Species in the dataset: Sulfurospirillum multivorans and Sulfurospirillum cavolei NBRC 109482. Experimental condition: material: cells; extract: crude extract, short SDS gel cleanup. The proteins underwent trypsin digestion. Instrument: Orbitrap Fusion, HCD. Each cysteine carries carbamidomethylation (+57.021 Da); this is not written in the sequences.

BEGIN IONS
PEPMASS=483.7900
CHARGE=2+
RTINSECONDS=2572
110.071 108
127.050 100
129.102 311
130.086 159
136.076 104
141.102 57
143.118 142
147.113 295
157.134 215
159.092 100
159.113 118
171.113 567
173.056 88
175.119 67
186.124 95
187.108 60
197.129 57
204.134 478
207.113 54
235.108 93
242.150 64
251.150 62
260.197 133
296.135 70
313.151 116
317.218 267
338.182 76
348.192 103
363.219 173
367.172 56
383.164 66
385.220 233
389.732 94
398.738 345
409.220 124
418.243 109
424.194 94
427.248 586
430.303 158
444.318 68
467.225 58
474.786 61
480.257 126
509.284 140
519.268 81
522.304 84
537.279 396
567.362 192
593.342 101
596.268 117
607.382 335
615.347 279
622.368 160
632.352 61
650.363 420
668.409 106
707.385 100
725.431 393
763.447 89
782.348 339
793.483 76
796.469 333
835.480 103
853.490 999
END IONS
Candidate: LGAGTHILGK [secure, 99%]
Modifications: none; Elemental formula: C43H75N13O12; Calculated monoisotopic mass: 965.5658 Da; Precursor mass error: -0.4 ppm; Share of listed intensity explained: 69%; Bonds covered: 9 of 9; Stretches of unproven order: none
Annotated peaks:
imm(H)	110.071
y1-H2O	129.102
y1-NH3	130.086
a2	143.118
y1	147.113
b2	171.113
y2-H2O	186.124
y2-NH3	187.108
y2	204.134
b3	242.150
int. HI	251.150
int. GTH	296.135
y3	317.218
y7++	363.219
int. AGTH	367.172
y8-H2O++	389.732
y8++	398.738
int. GTHI	409.220
y9-H2O++	418.243
y9++	427.248
y4	430.303
p-H2O++	474.786
a6	509.284
b6-H2O	519.268
b6	537.279
y5	567.362
a7	622.368
b7-H2O	632.352
b7	650.363
y6	668.409
y7	725.431
b8	763.447
y8	796.469
y9-H2O	835.480
y9	853.490